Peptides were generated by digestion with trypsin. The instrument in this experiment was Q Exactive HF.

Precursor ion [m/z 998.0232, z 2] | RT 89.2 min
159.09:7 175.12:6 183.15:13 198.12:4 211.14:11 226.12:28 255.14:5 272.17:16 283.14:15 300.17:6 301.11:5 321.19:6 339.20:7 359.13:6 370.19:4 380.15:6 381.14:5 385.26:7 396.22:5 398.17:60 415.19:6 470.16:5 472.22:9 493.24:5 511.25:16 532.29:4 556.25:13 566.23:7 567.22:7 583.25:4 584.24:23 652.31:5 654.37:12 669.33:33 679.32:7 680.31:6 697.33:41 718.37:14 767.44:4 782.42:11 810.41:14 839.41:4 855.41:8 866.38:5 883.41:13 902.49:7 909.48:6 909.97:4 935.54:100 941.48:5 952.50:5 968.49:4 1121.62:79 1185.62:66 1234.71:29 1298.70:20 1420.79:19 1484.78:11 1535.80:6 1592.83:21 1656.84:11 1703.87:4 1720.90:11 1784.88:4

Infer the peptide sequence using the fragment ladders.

The precursor appears at m/z 998.0232 with charge 2+; its neutral mass is 1994.032 Da.

y-ion ladder, read starting at the C-terminus, from H2O plus a proton (19.018):
y1 175.12: +156.10 = R
y2 272.17: +97.05 = P
y3 385.26: +113.09 = L/I
y4 532.29: +147.03 = M(+15.99)
y5 718.37: +186.08 = W
y7 902.49: +184.12 = a gap that may be A + L/I (this step gives no order)
y9 1185.62: +283.13 = a gap that may be P + W (this step gives no order)
y10 1298.70: +113.08 = L/I
y11 1484.78: +186.08 = W
y13 1656.84: +172.06 = a gap that may be D + G (this step gives no order)
End of the y ladder to MH+: 338.20 = residues not identified by this step

b ions in order from the N-terminus, measured from a proton (1.007):
b2 211.14: +210.13 = a gap that may be L/I + P (this step gives no order)
b3 339.20: +128.06 = Q
b4 396.22: +57.02 = G
b5 511.25: +115.03 = D
b6 697.33: +186.08 = W
b7 810.41: +113.08 = L/I

Sequence with mass gaps: [gap 210.13]QGDWL[gap 283.13][gap 184.12]WM[+15.9949]LPR. Leu and Ile weigh the same, so both are written L.

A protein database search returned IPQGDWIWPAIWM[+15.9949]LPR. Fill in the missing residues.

- IP: calculated 210.137, observed 210.13
- WP: calculated 283.132, observed 283.13
- AI: calculated 184.121, observed 184.12
Peptide mass: 1994.024 Da (calculated).

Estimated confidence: 0.99
Assignments:
m/z 175.12: y(1)
m/z 272.17: y(2)
m/z 385.26: y(3)
m/z 532.29: y(4)
m/z 718.37: y(5)
m/z 902.49: y(7)
m/z 1185.62: y(9)
m/z 1298.70: y(10)
m/z 1484.78: y(11)
m/z 1656.84: y(13)
m/z 1784.88: y(14)
m/z 941.48: y(15)(2+)
m/z 211.14: b(2)
m/z 339.20: b(3)
m/z 396.22: b(4)
m/z 511.25: b(5)
m/z 697.33: b(6)
m/z 810.41: b(7)
m/z 255.14: y(2)-17
m/z 654.37: y(5)-64
m/z 935.54: y(8)-64
m/z 1121.62: y(9)-64
m/z 1234.71: y(10)-64
m/z 1420.79: y(11)-64
m/z 1592.83: y(13)-64
m/z 1720.90: y(14)-64
m/z 321.19: b(3)-18
m/z 493.24: b(5)-18
m/z 679.32: b(6)-18
m/z 680.31: b(6)-17
m/z 183.15: a(2)
m/z 669.33: a(6)
m/z 782.42: a(7)
m/z 283.14: internal-PQG
m/z 301.11: internal-QGD
m/z 359.13: internal-GDW
m/z 398.17: internal-PQGD
m/z 472.22: internal-GDWI
m/z 584.24: internal-PQGDW
m/z 159.09: imm. W